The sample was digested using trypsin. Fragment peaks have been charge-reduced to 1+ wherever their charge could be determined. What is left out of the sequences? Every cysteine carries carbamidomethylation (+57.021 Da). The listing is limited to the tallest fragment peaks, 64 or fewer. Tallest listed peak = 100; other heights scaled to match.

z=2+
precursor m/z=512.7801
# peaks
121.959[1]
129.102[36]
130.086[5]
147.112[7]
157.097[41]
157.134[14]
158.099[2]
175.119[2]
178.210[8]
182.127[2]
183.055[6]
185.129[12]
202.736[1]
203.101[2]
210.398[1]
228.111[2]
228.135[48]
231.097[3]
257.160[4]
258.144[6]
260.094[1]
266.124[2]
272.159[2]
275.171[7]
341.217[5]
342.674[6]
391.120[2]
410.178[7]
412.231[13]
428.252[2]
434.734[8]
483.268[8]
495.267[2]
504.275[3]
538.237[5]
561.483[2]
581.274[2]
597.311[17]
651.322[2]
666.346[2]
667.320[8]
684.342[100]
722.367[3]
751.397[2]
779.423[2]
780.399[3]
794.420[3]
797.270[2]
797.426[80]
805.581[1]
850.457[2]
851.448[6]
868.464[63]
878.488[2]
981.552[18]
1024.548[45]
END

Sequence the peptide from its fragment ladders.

The neutral mass of the precursor (m/z 512.7801, 2+) is 1023.546 Da.

y-ion ladder, read starting at the C-terminus, from H2O plus a proton (19.018):
y1 147.112: +128.094 = K
y2 275.171: +128.059 = Q
y3 412.231: +137.060 = H
y4 483.268: +71.037 = A
y5 597.311: +114.043 = N
y6 684.342: +87.031 = S
y7 797.426: +113.084 = L/I
y8 868.464: +71.038 = A
MH+ minus the last y ion: 156.09 = a gap consistent with R, or G + V

Beginning at a proton (1.007), read the b ions from the N-terminus:
b? 157.097: +156.090 = a gap consistent with R, or G + V
b? 228.135: +71.038 = A
b? 341.217: +113.082 = L/I
b? 428.252: +87.035 = S

These steps get as far as {156.090}ALSNAHQK, leaving the gaps open. I and L are not distinguished.

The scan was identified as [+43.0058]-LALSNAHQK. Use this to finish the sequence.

156.090: [+43.0058]-L, 156.090 by calculation
Calculated mass 1023.546 Da; observed 1023.546 Da.

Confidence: 85%
Matched peaks: a1 (129.102); y1-NH3 (130.086); y1 (147.112); b1 (157.097); int AL-CO (157.134); b1 isotope (158.099); int AL (185.129); b2 (228.135); y2-H2O (257.160); y2-NH3 (258.144); int HQ (266.124); int ALS (272.159); y2 (275.171); b3 (341.217); y6++ (342.674); int SNAH (410.178); y3 (412.231); b4 (428.252); y8++ (434.734); y4 (483.268); y5 (597.311); y6-NH3 (667.320); y6 (684.342); y7-H2O (779.423); y7-NH3 (780.399); y7 (797.426); y8-H2O (850.457); y8-NH3 (851.448); y8 (868.464); p (1024.548)